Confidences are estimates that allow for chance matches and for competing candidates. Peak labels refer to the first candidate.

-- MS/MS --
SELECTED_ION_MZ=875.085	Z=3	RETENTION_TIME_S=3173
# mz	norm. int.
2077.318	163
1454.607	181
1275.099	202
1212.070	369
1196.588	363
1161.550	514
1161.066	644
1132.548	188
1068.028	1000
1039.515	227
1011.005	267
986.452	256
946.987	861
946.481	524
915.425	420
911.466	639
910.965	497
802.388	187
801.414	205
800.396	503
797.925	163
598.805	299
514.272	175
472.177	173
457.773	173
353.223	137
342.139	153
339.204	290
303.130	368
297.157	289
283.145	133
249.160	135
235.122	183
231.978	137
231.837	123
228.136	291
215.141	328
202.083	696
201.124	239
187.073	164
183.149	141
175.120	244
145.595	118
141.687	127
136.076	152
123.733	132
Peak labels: 175.120 -> y1; 514.272 -> y4; 800.396 -> y7; 915.425 -> y8; 986.452 -> y9; 1196.588 -> y11; 598.805 -> y11 2+; 797.925 -> y14 2+; 910.965 -> y16 2+; 946.481 -> y17 2+; 1011.005 -> y18 2+; 1039.515 -> y19 2+; 1068.028 -> y20 2+; 1132.548 -> y21 2+; 1161.066 -> y22 2+; 202.083 -> b2; 303.130 -> b3; 342.139 -> b4-H2O; 911.466 -> y16 2+ isotope; 946.987 -> y17 2+ isotope
Peptide: SNTGEGGEAPERLEPLADGTQNPQR
Confidence in the match: 0.99
Other possibilities: none
Mods: none | Chemical formula: C106H171N35O43 | Calculated monoisotopic mass: 2622.2270 Da | Share of listed intensity explained: 62% | Cleavages seen: 15 of 24

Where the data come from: Sample species: Marchantia polymorpha. Protease used: trypsin. Spectra were acquired by HCD fragmentation; the instrument was Q Exactive.